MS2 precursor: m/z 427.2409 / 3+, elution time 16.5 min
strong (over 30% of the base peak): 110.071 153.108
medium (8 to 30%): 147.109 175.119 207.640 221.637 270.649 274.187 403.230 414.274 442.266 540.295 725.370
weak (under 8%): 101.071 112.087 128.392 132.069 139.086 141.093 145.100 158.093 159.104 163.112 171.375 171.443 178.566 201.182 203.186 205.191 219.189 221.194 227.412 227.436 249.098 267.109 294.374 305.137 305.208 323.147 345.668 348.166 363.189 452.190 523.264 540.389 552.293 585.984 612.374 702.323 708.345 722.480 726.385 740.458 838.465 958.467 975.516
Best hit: [iTRAQ8plex]-HLGQHEVR, 99%
Modifications: an iTRAQ 8-plex tag on the N-terminus | Molecular formula: C48[13C]7H90N19[15N]O15 | Bonds covered: 7 of 7 | Taxon: Capra hircus | Measured neutral mass: 1278.701 Da
Ion assignments: 175.119 [y1 +R], 274.187 [y2 +V], 403.230 [y3 +E], 540.295 [y4 +H], 270.649 [y4^2], 725.370 [y6 +GQ], 363.189 [y6^2], 838.465 [y7 +L], 442.266 [b1 +[iTRAQ8plex]-H], 221.637 [b1^2], 612.374 [b3 +LG], 158.093 [y1-NH3], 523.264 [y4-NH3], 708.345 [y6-NH3], 414.274 [a1], 249.098 [internal HE-H2O], 267.109 [internal HE], 323.147 [internal GQH], 452.190 [internal GQHE], 101.071 [imm Q], 110.071 [imm H], 112.087 [imm R-NH3]

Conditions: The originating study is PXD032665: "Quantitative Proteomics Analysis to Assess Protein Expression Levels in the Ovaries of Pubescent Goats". Species sampled: Capra hircus. The digest was prepared with trypsin. Data acquired on Q Exactive HF.